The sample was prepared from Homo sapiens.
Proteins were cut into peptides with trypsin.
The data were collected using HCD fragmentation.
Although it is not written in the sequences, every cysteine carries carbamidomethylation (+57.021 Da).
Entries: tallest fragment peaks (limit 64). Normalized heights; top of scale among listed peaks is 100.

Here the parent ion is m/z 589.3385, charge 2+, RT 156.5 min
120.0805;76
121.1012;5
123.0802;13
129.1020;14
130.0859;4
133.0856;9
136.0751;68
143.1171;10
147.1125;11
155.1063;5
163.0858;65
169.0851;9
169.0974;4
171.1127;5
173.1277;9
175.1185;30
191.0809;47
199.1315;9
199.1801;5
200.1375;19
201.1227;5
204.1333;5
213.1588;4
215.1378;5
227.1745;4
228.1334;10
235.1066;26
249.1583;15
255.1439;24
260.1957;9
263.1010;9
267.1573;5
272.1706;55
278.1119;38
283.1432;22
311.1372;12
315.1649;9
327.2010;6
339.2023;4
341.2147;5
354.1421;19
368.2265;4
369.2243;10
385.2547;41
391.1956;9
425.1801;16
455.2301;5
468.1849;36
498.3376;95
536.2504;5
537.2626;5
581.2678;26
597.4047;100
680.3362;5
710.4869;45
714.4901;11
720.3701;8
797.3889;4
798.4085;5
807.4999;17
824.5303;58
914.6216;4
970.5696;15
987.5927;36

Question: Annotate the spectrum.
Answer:
175.12 → y1 +R
272.17 → y2 +P
385.25 → y3 +L
498.34 → y4 +L
597.40 → y5 +V
710.49 → y6 +L
824.53 → y7 +N
987.59 → y8 +Y
191.08 → b1 +[Carbamyl]-F
354.14 → b2 +Y
468.18 → b3 +N
581.27 → b4 +L
680.34 → b5 +V
255.14 → y2-NH3
368.23 → y3-NH3
807.50 → y7-NH3
970.57 → y8-NH3
163.09 → a1
199.18 → internal LL-CO
200.14 → internal NL-CO
213.16 → internal LV
227.17 → internal LL
228.13 → internal NL
278.11 → internal YN
327.20 → internal NLV
391.20 → internal YNL
120.08 → imm F
136.08 → imm Y

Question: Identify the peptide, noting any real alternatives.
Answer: [Carbamyl]-FYNLVLLPR, 0.99

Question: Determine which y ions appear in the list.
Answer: y1, y2, y3, y4, y5, y6, y7 and y8.

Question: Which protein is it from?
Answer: Bystin (BYSL, Q13895), residues 249 to 257.

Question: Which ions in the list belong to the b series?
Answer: b1, b2, b3, b4 and b5.

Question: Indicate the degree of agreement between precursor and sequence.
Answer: Error in ppm: -2.6 (calculated m/z 589.3400).